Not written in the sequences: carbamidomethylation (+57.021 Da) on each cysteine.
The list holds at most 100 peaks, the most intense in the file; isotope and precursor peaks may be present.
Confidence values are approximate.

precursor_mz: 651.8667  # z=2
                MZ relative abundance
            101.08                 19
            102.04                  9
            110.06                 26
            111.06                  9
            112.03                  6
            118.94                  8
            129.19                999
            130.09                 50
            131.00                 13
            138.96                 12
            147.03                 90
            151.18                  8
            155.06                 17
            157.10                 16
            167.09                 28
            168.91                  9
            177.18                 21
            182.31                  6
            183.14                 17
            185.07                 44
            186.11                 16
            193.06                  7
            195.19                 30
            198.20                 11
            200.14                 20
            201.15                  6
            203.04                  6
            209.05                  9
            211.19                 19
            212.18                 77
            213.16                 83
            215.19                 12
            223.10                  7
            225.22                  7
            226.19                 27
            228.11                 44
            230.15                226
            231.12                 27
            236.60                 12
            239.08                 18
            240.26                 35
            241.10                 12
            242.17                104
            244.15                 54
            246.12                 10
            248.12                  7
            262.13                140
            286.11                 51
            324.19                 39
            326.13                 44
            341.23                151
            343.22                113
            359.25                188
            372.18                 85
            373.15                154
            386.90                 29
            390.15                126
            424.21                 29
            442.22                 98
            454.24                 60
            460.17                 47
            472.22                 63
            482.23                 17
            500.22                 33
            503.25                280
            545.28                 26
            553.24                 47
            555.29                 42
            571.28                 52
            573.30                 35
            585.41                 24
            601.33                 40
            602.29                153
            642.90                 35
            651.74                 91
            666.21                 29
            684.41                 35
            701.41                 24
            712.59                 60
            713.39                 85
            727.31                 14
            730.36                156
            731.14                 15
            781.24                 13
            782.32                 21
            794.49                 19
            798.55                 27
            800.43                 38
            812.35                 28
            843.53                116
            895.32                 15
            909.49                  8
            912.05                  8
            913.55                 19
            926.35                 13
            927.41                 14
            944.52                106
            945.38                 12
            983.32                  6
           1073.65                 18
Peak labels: 147.03 is y1 +K; 262.13 is y2 +D; 390.15 is y3 +Q; 503.25 is y4 +L; 602.29 is y5 +V; 730.36 is y6 +Q; 843.53 is y7 +I; 944.52 is y8 +T; 601.33 is y10^2+ +KE; 230.15 is b2 +TK; 359.25 is b3 +E; 460.17 is b4 +T; 573.30 is b5 +I; 701.41 is b6 +Q; 800.43 is b7 +V; 129.19 is y1-H2O; 244.15 is y2-H2O; 372.18 is y3-H2O; 373.15 is y3-NH3; 713.39 is y6-NH3; 212.18 is b2-H2O; 213.16 is b2-NH3; 341.23 is b3-H2O; 442.22 is b4-H2O; 555.29 is b5-H2O; 684.41 is b6-NH3; 782.32 is b7-H2O; 545.28 is a5; 642.90 is parent-H2O^2+; 945.38 is y8 M+1
Putative peptide: TKETIQVLQDK 0.99
Molecular formula: C56H99N15O20 | Mass error: -0.2 ppm | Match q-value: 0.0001 | Observed mass: 1301.719 Da | Order not shown by the fragments: none

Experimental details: Protein digestion was performed with trypsin. Mass spectrometer: Orbitrap Fusion Lumos. Fragments were measured at unit resolution, so match them within 0.5 m/z.